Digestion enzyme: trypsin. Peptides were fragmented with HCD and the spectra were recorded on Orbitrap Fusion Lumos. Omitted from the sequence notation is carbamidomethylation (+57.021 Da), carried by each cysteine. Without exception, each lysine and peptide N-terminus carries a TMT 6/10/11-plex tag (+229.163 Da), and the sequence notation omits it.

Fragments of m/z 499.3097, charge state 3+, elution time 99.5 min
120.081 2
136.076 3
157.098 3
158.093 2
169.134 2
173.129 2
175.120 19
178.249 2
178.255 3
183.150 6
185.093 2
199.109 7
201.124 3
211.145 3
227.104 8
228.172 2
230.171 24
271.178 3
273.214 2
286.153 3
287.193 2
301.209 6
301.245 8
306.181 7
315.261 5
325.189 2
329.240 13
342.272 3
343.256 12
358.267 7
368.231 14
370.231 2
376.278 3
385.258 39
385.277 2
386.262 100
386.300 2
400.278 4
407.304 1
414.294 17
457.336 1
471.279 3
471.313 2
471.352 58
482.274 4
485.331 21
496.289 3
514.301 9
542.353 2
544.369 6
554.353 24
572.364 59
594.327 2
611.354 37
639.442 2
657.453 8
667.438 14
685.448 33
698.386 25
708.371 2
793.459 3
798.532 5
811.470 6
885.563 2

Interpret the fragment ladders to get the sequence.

Precursor: m/z 499.3097; charge: 3+; neutral mass: 1494.907 Da.

y fragments, read from the C-terminus, starting with one water and one proton (19.018):
y1 175.120: +156.102 = R
y3 385.258: +210.138 = a gap, perhaps L/I + P
y4 514.301: +129.043 = E
y5 611.354: +97.053 = P
y6 698.386: +87.032 = S
y7 811.470: +113.084 = L/I
How far from the last y ion to MH+? 684.44 = a gap of unknown composition

b-ion ladder, read starting at the N-terminus, from a single proton (1.007):
b1 343.256: +342.249 = L/I with the terminal +229.16
b2 414.294: +71.038 = A
b3 485.331: +71.037 = A
b4 572.364: +87.033 = S
b5 685.448: +113.084 = L/I
b6 798.532: +113.084 = L/I
b7 885.563: +87.031 = S

Partial sequence: LAASLLSPE[gap 210.138]R. Any L could be I.

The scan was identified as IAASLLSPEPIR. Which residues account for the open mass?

The gap of 210.138 is PI, calculated 210.137.
Whole peptide: calculated 1494.897 Da, measured 1494.907.

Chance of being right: 0.99
What each peak is: 157.098 [internal-SP-CO], 158.093 [y1-NH3], 173.129 [internal-SL-CO], 175.120 [y1], 183.150 [internal-PI-CO], 185.093 [internal-SP], 199.109 [internal-PE-CO], 201.124 [internal-SL], 211.145 [internal-PI], 227.104 [internal-PE], 230.171 [intact tag], 271.178 [y2-NH3], 306.181 [y5 2+], 315.261 [a1], 343.256 [b1], 368.231 [y3-NH3], 385.258 [y3], 386.300 [a2], 414.294 [b2], 457.336 [a3], 485.331 [b3], 496.289 [y4-H2O], 514.301 [y4], 544.369 [a4], 554.353 [b4-H2O], 572.364 [b4], 594.327 [y5-NH3], 611.354 [y5], 657.453 [a5], 667.438 [b5-H2O], 685.448 [b5], 698.386 [y6], 793.459 [y7-H2O], 798.532 [b6], 811.470 [y7], 885.563 [b7]